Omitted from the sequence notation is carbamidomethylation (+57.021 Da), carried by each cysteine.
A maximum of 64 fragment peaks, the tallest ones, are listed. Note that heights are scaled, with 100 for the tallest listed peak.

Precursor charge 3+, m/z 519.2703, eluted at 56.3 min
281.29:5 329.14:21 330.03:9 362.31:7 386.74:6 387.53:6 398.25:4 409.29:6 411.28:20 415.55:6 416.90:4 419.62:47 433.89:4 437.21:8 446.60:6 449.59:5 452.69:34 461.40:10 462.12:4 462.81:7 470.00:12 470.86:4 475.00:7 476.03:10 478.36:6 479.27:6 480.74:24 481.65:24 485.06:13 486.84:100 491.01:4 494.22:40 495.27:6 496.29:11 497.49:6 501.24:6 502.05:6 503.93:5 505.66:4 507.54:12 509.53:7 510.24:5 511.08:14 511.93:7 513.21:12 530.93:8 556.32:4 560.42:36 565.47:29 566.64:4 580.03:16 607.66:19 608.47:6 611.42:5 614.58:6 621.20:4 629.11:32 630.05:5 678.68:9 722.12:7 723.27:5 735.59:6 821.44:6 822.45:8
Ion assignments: 329.14 = y3 | 496.29 = y4 | 411.28 = y7^2+ | 560.42 = y10^2+ | 629.11 = y11^2+ | 419.62 = y11^3+ | 678.68 = y12^2+ | 452.69 = y12^3+ | 481.65 = y13^3+ | 437.21 = b4 | 494.22 = b5 | 461.40 = b13^3+ | 398.25 = y4-H3PO4 | 513.21 = y5-H3PO4 | 580.03 = y11-H3PO4^2+ | 565.47 = b11-H3PO4^2+ | 486.84 = prec-H3PO4^3+ | 495.27 = b5 isotope
What it could be: {"LSVHGLKPLDS(+79.97)PGR": "99%"}
Modifications: phosphorylation on S11
Theoretical neutral mass: 1554.7919 Da
Error: -1.8 ppm
Share of listed intensity explained: 59%
Bonds covered: 9 of 13
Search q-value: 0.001
Protein: Thyroid hormone receptor interactor 11 (Trip11, B2RY51)
Organism: Mus musculus
Residues the ladder does not order: L6-K7, P8-D10, P12-G13

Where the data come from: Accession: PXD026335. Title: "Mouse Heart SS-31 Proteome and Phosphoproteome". This sample is of Mus musculus origin. Recorded for this sample: material: heart; extract: phosphopeptide enrichment (Fe-IMAC); method: LTQ Orbitrap Velos, CID ion trap MS/MS. Enzymatic digestion was performed using trypsin. For these spectra the fragmentation method was CID. MS2 resolution: low (0.5 m/z tolerance).